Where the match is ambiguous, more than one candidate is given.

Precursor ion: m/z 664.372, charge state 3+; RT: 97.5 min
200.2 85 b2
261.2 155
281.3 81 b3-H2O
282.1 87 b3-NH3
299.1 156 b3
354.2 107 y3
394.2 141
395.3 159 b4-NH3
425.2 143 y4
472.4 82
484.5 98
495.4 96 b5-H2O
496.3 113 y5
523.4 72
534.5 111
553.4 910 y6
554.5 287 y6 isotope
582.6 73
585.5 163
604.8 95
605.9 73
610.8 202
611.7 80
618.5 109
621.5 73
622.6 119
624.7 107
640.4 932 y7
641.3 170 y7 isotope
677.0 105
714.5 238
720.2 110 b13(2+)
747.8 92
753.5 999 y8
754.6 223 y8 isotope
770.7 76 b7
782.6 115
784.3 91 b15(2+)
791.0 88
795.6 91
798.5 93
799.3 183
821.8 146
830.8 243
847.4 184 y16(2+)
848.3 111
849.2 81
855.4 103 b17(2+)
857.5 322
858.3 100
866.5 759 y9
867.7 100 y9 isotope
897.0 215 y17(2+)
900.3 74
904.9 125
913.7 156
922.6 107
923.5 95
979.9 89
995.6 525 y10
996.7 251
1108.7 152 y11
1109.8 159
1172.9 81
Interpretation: QAVITKELIEIISGAAALE with a sodium ion in place of a proton (+21.982 Da) (unlocalised), probability 90%
Species: Ovis aries
Measured neutral mass: 1990.094 Da

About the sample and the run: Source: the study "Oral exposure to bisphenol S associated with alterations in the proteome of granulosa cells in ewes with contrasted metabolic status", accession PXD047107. The origin of the sample is Ovis aries. Recorded for this sample: strain: Ile-de-France; material: granulosa cells from preovulatory follicles; fraction: gel band 3. Protease: trypsin. These spectra were measured on LTQ Orbitrap Velos. Fragments were measured at unit resolution, so match them within 0.5 m/z.